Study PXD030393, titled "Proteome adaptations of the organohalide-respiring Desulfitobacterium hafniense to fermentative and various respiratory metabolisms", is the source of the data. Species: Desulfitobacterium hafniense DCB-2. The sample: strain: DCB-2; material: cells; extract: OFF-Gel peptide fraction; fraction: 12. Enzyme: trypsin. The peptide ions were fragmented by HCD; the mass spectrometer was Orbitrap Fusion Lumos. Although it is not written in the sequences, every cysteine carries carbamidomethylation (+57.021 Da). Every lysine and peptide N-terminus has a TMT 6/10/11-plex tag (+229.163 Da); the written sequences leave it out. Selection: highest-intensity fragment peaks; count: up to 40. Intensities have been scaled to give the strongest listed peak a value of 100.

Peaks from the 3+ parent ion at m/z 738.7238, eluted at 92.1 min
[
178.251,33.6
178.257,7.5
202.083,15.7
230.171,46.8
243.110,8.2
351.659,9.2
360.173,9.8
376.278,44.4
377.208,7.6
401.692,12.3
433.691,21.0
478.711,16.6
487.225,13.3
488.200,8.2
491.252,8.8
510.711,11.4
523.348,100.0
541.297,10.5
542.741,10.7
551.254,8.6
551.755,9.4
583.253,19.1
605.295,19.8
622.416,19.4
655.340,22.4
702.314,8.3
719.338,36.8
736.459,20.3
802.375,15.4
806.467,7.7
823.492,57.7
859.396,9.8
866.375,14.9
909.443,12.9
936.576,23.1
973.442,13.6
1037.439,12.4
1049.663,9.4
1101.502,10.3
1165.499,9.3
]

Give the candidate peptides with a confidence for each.
M[Oxidation]NNNM[Oxidation]GNQLISNVFK, secure, 99%

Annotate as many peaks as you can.
- 376.278: y1
- 523.348: y2
- 622.416: y3
- 736.459: y4
- 823.492: y5
- 936.576: y6
- 1049.663: y7
- 377.208: b1
- 491.252: b2
- 605.295: b3
- 719.338: b4
- 866.375: b5
- 1037.439: b7
- 1165.499: b8
- 806.467: y5-NH3
- 541.297: b3-CH4SO
- 655.340: b4-CH4SO
- 702.314: b4-NH3
- 802.375: b5-CH4SO
- 859.396: b6-CH4SO
- 973.442: b7-CH4SO
- 1101.502: b8-CH4SO
- 202.083: internal SN
- 243.110: internal NQ
- 230.171: tag ion

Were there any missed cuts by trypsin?
The peptide contains none.

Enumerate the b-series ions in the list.
b1, b2, b3, b4, b5, b7 and b8.

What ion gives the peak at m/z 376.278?
m/z 376.278 is assigned as y1, that is, the last residue (K), charge 1+.